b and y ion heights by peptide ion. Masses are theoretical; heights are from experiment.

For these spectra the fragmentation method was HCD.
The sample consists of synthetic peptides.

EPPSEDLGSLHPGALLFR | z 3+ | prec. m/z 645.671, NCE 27
175.119	2	y1
227.103	36	b2
387.237	4	y7++
581.772	4	b11++
584.335	4	y11++
640.877	4	y12++
698.391	6	y13++
762.912	3	y14++
773.467	23	y7
806.428	8	y15++
854.954	100	y16++
910.526	6	y8
1167.663	2	y11

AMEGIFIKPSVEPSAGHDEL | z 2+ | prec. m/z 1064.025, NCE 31
203.085	24	b2
332.127	7	b3
389.149	36	b4
502.233	28	b5
513.230	24	y4
570.252	17	y5
641.289	14	y6
649.301	37	b6
683.336	6	y13++
728.321	7	y7
762.385	17	b7
813.412	6	y15++
825.374	90	y8
869.954	4	y16++
876.443	6	b17++
890.480	3	b8
898.465	9	y17++
933.956	16	b18++
954.416	9	y9
962.986	6	y18++
987.533	3	b9
998.478	14	b19++
1140.517	7	y11
1237.570	100	y12
1302.676	15	b12
1365.664	41	y13
1478.749	16	y14
1486.761	3	b14
1557.798	4	b15
1614.820	8	b16
1625.817	20	y15

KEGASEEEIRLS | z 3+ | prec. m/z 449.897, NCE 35
106.050	21	y1
219.134	8	y2
244.663	2	y4++
258.145	9	b2
315.166	3	b3
375.235	50	y3
386.203	19	b4
473.235	23	b5
488.319	100	y4
565.278	9	b10++
602.278	36	b6
617.362	78	y5
731.321	14	b7
746.404	36	y6
860.363	5	b8

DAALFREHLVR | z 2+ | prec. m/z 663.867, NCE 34
175.119	100	y1
187.071	22	b2
258.108	27	b3
274.187	6	y2
371.193	5	b4
387.271	5	y3
470.735	17	b8++
478.775	2	y7++
524.330	18	y4
527.277	8	b9++
535.317	3	y8++
570.835	4	y9++
576.812	5	b10++
606.354	95	y10++
653.373	10	y5
674.362	4	b6
803.405	7	b7
940.464	11	b8
1053.548	7	b9
1152.616	7	b10

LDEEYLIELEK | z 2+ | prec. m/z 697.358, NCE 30
147.113	50	y1
229.118	100	b2
276.155	14	y2
358.161	30	b3
389.239	33	y3
487.203	19	b4
518.282	61	y4
631.366	60	y5
650.267	10	b5
744.450	60	y6
907.513	86	y7
1036.556	29	y8
1165.599	47	y9
1280.626	46	y10

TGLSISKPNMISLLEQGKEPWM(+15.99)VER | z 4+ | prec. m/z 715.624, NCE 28
159.076	36	b2
175.119	16	y1
272.160	29	b3
304.162	3	y2
359.193	19	b4
403.230	6	y3
417.202	4	y6++
472.277	6	b5
506.585	2	y12+++
515.273	6	b10++
544.280	2	y13+++
545.771	4	y8++
550.265	6	y4
571.816	2	b11++
573.291	3	y14+++
574.282	18	y9++
615.332	8	b12++
638.311	21	y10++
702.832	38	y11++
725.031	10	y18+++
736.345	3	y5
759.375	46	y12++
767.729	14	y19+++
796.740	24	y20+++
815.917	18	y13++
833.397	48	y6
834.435	40	y21+++
859.433	72	y14++
863.445	100	y22+++
885.477	8	b17++
901.140	20	y23+++
915.975	13	y15++
920.147	10	y24+++
962.440	21	y7
981.495	4	y16++
1014.046	2	b19++
1029.540	20	b10
1087.043	50	y18++
1090.535	4	y8
1142.624	6	b11
1147.556	12	y9
1194.606	8	y20++
1229.656	5	b12
1275.615	4	y10
1342.740	4	b13
1404.658	4	y11

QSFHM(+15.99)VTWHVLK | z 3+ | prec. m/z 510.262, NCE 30
147.113	100	y1
248.666	23	y4++
260.197	61	y2
324.134	20	b5++
341.705	9	y5++
359.265	35	y3
392.229	13	y6++
496.324	60	y4
500.225	7	b4
515.281	9	y8++
583.811	18	y9++
657.345	22	y10++
682.404	63	y5
691.837	7	b11++
783.451	61	y6
882.520	25	y7

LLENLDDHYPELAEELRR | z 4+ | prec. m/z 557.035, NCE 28
175.119	16	y1
227.175	40	b2
443.759	9	y7++
471.581	8	y11+++
556.807	100	y9++
585.960	22	y14+++
623.974	28	y15+++
638.338	19	y10++
666.989	71	y16+++
702.389	14	y5
704.683	47	y17+++
706.868	20	y11++
764.381	20	y12++
821.895	30	y13++
878.437	13	y14++
935.458	11	y15++

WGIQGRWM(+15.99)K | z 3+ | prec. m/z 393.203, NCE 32
147.113	45	y1
244.108	10	b2
294.148	10	y2
347.179	3	y5++
349.690	6	b6++
357.192	11	b3
411.208	35	y6++
467.750	17	y7++
480.228	5	y3
496.261	45	y8++
636.329	4	y4
693.350	83	y5
698.373	15	b6
821.409	100	y6

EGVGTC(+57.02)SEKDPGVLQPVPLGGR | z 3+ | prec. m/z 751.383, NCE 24
175.119	1	y1
187.071	3	b2
250.153	7	y5++
286.140	3	b3
289.162	1	y3
343.161	1	b4
348.214	11	y7++
412.243	4	y8++
444.209	1	b5
468.785	2	y9++
499.299	23	y5
595.356	2	y12++
598.367	2	y6
604.240	1	b6
609.259	4	b12++
658.793	15	b13++
695.420	100	y7
715.335	11	b14++
779.364	19	b15++
781.438	1	y15++
820.314	1	b8
823.478	16	y8
824.954	1	y16++
827.891	1	b16++
877.425	1	b17++
904.970	1	y17++
936.562	7	y9
948.409	1	b9
955.494	2	y18++
984.004	3	y19++
1063.436	4	b10
1217.510	2	b12
1316.579	6	b13
1429.663	5	b14
1557.721	2	b15

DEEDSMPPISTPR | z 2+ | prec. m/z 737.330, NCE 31
175.119	2	y1
245.077	14	b2
272.172	5	y2
335.698	2	y6++
373.219	3	y3
374.119	7	b3
384.224	12	y7++
460.251	6	y4
489.146	3	b4
573.336	1	y5
576.178	5	b5
670.388	10	y6
707.219	2	b6
767.441	100	y7
898.482	9	y8
985.514	12	y9
1100.541	7	y10
1229.583	3	y11

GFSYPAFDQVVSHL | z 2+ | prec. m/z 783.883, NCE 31
132.102	1	y1
205.097	36	b2
269.161	11	y2
292.129	55	b3
356.193	18	y3
455.193	1	b4
455.261	13	y4
472.745	1	y8++
552.245	1	b5
554.330	7	y5
556.790	65	y10++
623.282	1	b6
638.322	13	y11++
682.388	9	y6
770.351	3	b7
797.415	13	y7
944.484	16	y8
1015.521	15	y9
1112.573	100	y10
1275.637	4	y11
1362.669	4	y12